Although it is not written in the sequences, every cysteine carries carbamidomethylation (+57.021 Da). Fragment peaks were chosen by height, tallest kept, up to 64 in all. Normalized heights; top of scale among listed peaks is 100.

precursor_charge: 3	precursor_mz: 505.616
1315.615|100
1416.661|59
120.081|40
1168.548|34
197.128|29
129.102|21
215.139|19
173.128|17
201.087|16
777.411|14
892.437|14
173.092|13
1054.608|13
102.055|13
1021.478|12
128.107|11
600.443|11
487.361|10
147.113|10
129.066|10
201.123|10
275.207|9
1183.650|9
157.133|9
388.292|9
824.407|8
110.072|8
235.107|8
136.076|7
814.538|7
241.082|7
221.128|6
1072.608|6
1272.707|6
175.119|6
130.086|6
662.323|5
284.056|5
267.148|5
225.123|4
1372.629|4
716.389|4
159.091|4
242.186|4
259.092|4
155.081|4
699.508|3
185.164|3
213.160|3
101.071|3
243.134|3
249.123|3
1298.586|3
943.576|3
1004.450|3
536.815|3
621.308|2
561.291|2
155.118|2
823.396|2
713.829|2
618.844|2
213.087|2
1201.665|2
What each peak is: {"y1+ +K": 147.113, "y2+ +K": 275.207, "y3+ +L": 388.292, "y4+ +V": 487.361, "y5+ +L": 600.443, "y6+ +V": 699.508, "y7+ +D": 814.538, "y8+ +E": 943.576, "y9+ +E": 1072.608, "y9++": 536.815, "y10+ +E": 1201.665, "y11+ +A": 1272.707, "b2+ +EI": 243.134, "y1-H2O+": 129.102, "y1-NH3+": 130.086, "y9-H2O+": 1054.608, "y10-H2O+": 1183.650, "b2-H2O+": 225.123, "a1+": 102.055, "a2+": 215.139}
Interpretation: EIAEEEDVLVLKK
P(correct): 99%
Molecular formula: C67H115N15O24
Explained intensity: 25%
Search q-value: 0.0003
Organism: Danio rerio
Peptide ends: one end was not made by the enzyme
Residues the ladder does not order: E1-I2

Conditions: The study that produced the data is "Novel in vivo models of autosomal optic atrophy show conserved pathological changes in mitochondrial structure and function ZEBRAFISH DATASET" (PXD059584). The sample material stems from Danio rerio. Sample details: material: larval heads. The digestion used trypsin. Acquisition instrument: Q Exactive. Peaks come from MaxQuant's processed lists, in which most multiply charged fragments are given as 1+.